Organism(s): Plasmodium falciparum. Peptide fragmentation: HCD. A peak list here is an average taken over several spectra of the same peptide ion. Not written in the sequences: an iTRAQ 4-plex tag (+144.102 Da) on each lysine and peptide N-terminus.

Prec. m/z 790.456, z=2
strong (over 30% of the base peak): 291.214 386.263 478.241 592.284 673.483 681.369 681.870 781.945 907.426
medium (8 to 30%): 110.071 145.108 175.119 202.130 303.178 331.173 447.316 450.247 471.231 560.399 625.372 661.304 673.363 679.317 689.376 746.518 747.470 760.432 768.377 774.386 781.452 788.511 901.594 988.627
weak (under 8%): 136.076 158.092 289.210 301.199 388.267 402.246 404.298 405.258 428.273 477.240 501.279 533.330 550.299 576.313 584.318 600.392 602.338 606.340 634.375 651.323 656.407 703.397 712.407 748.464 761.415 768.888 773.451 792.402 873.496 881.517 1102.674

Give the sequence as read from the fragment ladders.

The uncharged mass of the precursor at m/z 790.456 (2+) is 1578.897 Da.

The y ions, taken from the C-terminus, build up from water plus a proton (19.018):
y1 175.119: +156.101 = R
y2 447.316: +272.197 = K(+144.10)
y3 560.399: +113.083 = L/I
y4 673.483: +113.084 = L/I
y5 788.511: +115.028 = D
y6 901.594: +113.083 = L/I
y7 988.627: +87.033 = S
y8 1102.674: +114.047 = N
Last y -> MH+ (whole peptide): 477.23 = a gap (could be F + W, or M(+15.99) + W, after taking off the terminal +144.10, in either order)

Here is the b series, read from the N-terminus and starting from a proton (1.007):
b1 202.130: +201.123 = G with the terminal +144.10
b2 331.173: +129.043 = E
b3 478.241: +147.068 = F
b4 592.284: +114.043 = N
b5 679.317: +87.033 = S
b6 792.402: +113.085 = L/I
b7 907.426: +115.024 = D

The spectrum matches GEFNSIDILKR, whose calculated mass is 1578.897 Da. Note that the steps do not separate L from I.

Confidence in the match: 99%
Peak annotations: tag ion = 145.108, y1-NH3 = 158.092, y1 = 175.119, b1 = 202.130, a2 = 303.178, b2 = 331.173, y2 = 447.316, a3 = 450.247, b3 = 478.241, y3 = 560.399, b4 = 592.284, y9^2 = 625.372, a5 = 651.323, b5-H2O = 661.304, y4 = 673.483, b5 = 679.317, b10^2 = 703.397, b6-H2O = 774.386, prec-H2O^2 = 781.452, prec-NH3^2 = 781.945, y5 = 788.511, b6 = 792.402, y6 = 901.594, b7 = 907.426, y7 = 988.627, y8 = 1102.674